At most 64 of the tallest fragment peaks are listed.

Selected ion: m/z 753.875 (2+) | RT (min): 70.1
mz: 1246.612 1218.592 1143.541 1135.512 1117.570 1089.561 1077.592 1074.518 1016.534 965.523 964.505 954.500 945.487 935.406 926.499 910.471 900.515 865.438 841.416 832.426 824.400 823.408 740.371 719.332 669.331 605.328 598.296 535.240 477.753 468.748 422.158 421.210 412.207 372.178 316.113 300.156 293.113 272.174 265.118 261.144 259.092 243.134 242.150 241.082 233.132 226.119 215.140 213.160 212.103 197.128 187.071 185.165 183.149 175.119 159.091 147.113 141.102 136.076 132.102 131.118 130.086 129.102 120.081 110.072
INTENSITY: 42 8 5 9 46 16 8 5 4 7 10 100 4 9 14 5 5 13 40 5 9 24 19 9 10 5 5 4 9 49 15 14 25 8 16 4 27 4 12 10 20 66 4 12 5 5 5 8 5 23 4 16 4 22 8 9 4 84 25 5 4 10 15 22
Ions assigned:
  132.102 y1
  136.076 imm Y
  197.128 TL-H2O internal
  215.140 TL internal
  226.119 GPA internal
  241.082 EE-H2O internal
  243.134 y2-H2O
  259.092 EE internal
  261.144 y2
  265.118 YE-CO internal
  293.113 YE internal
  372.178 y3-H2O
  412.207 b9-H2O(2+)
  421.210 b9(2+)
  422.158 YEE internal
  468.748 b10-H2O(2+)
  477.753 b10(2+)
  535.240 y4-H2O
  598.296 b6
  669.331 b7
  740.371 b8
  823.408 b9-H2O
  841.416 b9
  926.499 a10
  954.500 b10
  1117.570 b11
  1246.612 b12
Peptide call: RGPASEAATLYEEL (99%)
Molecular formula: C65H103N17O24 | Share of listed intensity explained: 70% | Cleavages seen: 8 of 13 | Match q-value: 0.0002 | Protein: Heat shock protein Hsp15 (Pden_1827, A1B330) | Protein positions: 76-89 | Taxon: Paracoccus denitrificans | Measured neutral mass: 1505.735 Da | Order not shown by the fragments: R1-E6

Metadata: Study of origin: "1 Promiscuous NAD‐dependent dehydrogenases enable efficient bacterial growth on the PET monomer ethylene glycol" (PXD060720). This one is from Paracoccus denitrificans SD1. Protease for the digest: trypsin. The fragmentation method was HCD, and the measurements were made on Orbitrap Exploris 480.